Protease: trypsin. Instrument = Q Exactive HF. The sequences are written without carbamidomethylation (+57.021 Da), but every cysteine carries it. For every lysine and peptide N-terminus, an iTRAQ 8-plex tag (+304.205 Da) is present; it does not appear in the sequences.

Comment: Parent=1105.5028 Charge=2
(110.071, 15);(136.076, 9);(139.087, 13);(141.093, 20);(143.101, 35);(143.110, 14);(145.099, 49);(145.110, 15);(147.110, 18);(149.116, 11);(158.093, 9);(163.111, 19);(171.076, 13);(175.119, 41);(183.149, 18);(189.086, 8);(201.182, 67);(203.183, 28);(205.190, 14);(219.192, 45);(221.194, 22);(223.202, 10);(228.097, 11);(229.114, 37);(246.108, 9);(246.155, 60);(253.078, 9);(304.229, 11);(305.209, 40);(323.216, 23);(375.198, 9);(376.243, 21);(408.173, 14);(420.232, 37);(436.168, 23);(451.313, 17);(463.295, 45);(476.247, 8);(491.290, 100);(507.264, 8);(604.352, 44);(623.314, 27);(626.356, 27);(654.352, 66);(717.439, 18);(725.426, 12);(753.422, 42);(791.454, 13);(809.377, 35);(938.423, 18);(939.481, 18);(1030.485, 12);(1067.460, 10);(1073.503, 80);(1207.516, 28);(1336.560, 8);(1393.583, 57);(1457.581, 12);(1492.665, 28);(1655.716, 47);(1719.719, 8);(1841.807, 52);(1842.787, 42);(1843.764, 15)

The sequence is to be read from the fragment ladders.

The precursor has m/z 1105.5028 and charge 2+, which gives a neutral mass of 2208.991 Da.

Take water plus a proton (19.018) as the start and read the y series from the C-terminus:
y1 175.119: +156.101 = R
y2 246.155: +71.036 = A
y3 375.198: +129.043 = E
y4 476.247: +101.049 = T
y5 623.314: +147.067 = F
y? 809.377: +186.063 = a mass that would fit W, or A + D, or E + G
y? 938.423: +129.046 = E
y? 1067.460: +129.037 = E
y? 1457.581: +390.121 = a gap that this step does not resolve
y? 1719.719: +262.138 = a mass that would fit V + Y
Last y ion to whole peptide (MH+): 490.28 = W with the terminal +304.21

With a proton (1.007) as the starting point, the b ladder from the N-terminus reads:
b1 491.290: +490.283 = W with the terminal +304.21
b2 654.352: +163.062 = Y
b3 753.422: +99.070 = V
b5 939.481: +186.059 = a mass that would fit A + D, or E + G

From b 939.481, y 1067.460 and the neutral mass: 204.06 = a mass that would fit G + M(+15.99)

Sequence with mass gaps: WYV[gap 186.059][gap 204.06]EE[gap 186.063]FTEAR.

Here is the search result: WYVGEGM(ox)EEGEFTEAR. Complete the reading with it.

GE weighs 186.064, for the gap of 186.059.
GM(ox) weighs 204.057, for the gap of 204.06.
GE weighs 186.064, for the gap of 186.063.
Whole peptide: calculated 2208.994 Da, measured 2208.991.

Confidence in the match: secure
Interpreted peaks: 491.290 b1 | 1073.503 prec-CH4SO(2+) | 654.352 b2 | 246.155 y2 | 1393.583 y13-CH4SO | 1655.716 y15-CH4SO | 463.295 a1 | 753.422 b3 | 175.119 y1 | 809.377 y7 | 1207.516 y11-CH4SO | 626.356 a2 | 623.314 y5 | 939.481 b5 | 938.423 y8 | 725.426 a3 | 1457.581 y13 | 1067.460 y9 | 158.093 y1-NH3 | 136.076 immonium Y | 375.198 y3 | 476.247 y4 | 1719.719 y15 | 1336.560 y12-CH4SO